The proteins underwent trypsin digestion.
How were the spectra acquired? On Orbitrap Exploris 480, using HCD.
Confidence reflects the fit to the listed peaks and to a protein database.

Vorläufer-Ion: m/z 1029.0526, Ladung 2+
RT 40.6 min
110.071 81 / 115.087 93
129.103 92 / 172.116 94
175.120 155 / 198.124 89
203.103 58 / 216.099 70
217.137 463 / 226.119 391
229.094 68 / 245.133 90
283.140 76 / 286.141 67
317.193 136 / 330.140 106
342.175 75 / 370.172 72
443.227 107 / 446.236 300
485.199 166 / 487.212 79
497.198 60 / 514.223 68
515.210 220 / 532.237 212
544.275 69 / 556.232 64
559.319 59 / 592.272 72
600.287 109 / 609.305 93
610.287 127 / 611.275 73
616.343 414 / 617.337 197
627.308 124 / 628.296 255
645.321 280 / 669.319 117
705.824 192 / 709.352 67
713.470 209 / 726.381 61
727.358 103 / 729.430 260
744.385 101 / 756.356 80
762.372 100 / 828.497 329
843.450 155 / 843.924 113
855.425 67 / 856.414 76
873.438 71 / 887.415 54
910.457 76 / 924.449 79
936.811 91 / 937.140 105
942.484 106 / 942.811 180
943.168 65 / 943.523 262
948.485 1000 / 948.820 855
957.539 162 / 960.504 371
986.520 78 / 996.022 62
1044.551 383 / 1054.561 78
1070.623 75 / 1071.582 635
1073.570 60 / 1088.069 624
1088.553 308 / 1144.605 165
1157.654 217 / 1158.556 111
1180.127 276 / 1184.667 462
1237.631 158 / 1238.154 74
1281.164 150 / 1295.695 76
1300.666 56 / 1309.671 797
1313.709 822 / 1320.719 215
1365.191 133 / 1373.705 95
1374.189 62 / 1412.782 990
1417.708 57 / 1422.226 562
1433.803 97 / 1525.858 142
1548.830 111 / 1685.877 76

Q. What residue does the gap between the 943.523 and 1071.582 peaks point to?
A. The step is 128.059; glutamine (Q) has residue mass 128.059 and matches it.

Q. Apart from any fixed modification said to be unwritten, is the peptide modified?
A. No, none.

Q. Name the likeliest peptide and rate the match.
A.
1. TTTNNIVEIQDVLGIEAAR (0.99)

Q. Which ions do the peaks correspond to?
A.
- 175.12: y1
- 203.10: b2
- 286.14: b3-H2O
- 317.19: y3
- 330.14: internal TNN
- 443.23: internal TNNI
- 446.24: y4
- 514.22: b5-H2O
- 515.21: b5-NH3
- 532.24: b5
- 559.32: y5
- 616.34: y6
- 627.31: b6-H2O
- 628.30: b6-NH3
- 645.32: b6
- 726.38: b7-H2O
- 727.36: b7-NH3
- 729.43: y7
- 744.39: b7
- 828.50: y8
- 855.43: b8-H2O
- 856.41: b8-NH3
- 873.44: b8
- 943.52: y9
- 986.52: b9
- 1054.56: y10-NH3
- 1071.58: y10
- 1184.67: y11
- 1295.70: y12-H2O
- 1313.71: y12
- 1412.78: y13
- 1525.86: y14
Probable co-eluting peptide: MIPQGSDAISPAPHHDIYSIEDLAQLIR [z=3] - b2 245.13, y6 713.47, y8 957.54, y9 1070.62, y10 1157.65, y11 1320.72, y12 1433.80, y13 1548.83